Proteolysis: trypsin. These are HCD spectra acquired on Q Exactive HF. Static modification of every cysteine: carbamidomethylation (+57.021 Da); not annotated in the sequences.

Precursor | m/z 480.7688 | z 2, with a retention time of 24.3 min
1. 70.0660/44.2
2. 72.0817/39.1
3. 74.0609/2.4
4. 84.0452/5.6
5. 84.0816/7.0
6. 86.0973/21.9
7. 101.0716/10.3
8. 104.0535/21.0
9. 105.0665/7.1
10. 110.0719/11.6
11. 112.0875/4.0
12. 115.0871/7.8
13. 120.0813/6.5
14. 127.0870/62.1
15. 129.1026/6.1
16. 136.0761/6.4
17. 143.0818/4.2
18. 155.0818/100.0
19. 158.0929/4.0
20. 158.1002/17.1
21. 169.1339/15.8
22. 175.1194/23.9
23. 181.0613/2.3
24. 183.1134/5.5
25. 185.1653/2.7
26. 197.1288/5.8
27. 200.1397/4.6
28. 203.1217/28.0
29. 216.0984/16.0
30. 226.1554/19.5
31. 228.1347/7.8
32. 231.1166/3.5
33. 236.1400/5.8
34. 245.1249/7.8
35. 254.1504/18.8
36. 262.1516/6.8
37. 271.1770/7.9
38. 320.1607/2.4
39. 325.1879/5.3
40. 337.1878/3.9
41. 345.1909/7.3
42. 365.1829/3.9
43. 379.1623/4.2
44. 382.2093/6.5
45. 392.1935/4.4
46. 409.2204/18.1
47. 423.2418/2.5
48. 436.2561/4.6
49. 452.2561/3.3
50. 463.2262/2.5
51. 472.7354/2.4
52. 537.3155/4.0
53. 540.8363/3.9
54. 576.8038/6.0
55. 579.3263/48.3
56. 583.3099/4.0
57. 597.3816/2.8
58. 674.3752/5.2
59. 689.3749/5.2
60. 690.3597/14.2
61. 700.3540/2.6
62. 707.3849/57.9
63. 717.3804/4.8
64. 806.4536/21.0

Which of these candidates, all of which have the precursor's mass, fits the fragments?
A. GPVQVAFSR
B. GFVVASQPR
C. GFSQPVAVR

The answer is A. Count the b and y ions that match: 10 for A, 3 for B and 3 for C.

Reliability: firm, 99%
Peak assignments:
70.07  Imm-P
72.08  Imm-V
84.05  Imm-Q-NH3
101.07  Imm-Q
112.09  Imm-R-NH3
120.08  Imm-F
127.09  a2
155.08  b2
158.09  y1-NH3
169.13  int PV-CO
175.12  y1
197.13  int PV
200.14  int VQ-CO
226.16  a3
228.13  int VQ
236.14  b3-H2O
245.12  y2-NH3
254.15  b3
262.15  y2
325.19  int PVQ
345.19  y6-H2O²⁺
365.18  b4-NH3
382.21  b4
392.19  y3-NH3
409.22  y3
452.26  y8²⁺
463.23  y4-NH3
579.33  y5
689.37  y6-H2O
690.36  y6-NH3
707.38  y6
806.45  y7